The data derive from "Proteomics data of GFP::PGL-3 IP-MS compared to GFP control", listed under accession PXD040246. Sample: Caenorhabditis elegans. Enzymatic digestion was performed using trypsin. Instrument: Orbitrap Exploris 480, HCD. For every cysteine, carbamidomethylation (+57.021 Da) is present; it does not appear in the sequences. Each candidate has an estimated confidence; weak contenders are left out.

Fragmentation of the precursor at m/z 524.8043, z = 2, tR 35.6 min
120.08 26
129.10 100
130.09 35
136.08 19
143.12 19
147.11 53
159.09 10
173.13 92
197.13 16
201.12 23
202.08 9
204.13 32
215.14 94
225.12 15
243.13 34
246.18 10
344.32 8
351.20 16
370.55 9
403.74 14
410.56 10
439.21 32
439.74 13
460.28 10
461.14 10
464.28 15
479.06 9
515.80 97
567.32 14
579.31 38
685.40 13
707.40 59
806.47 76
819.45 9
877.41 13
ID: EIVKDLFGK
Assignment confidence: 99%
Next best: none
Modified residues: none
Calculated mass: 1047.5964 Da
Precursor mass error: -2.3 ppm
Bonds covered: 8 of 8
Protein match: Heat shock protein 110 (hsp-110, Q05036)
Position in protein: 355-363
Protein's organism: Caenorhabditis elegans
Measured neutral mass: 1047.594 Da
Peak identities: 147.11 -> y1, 204.13 -> y2, 351.20 -> y3, 464.28 -> y4, 579.31 -> y5, 707.40 -> y6, 806.47 -> y7, 403.74 -> y7++, 460.28 -> y8++, 243.13 -> b2, 129.10 -> y1-H2O, 130.09 -> y1-NH3, 225.12 -> b2-H2O, 567.32 -> b5-H2O, 215.14 -> a2, 515.80 -> p-H2O++, 120.08 -> immonium F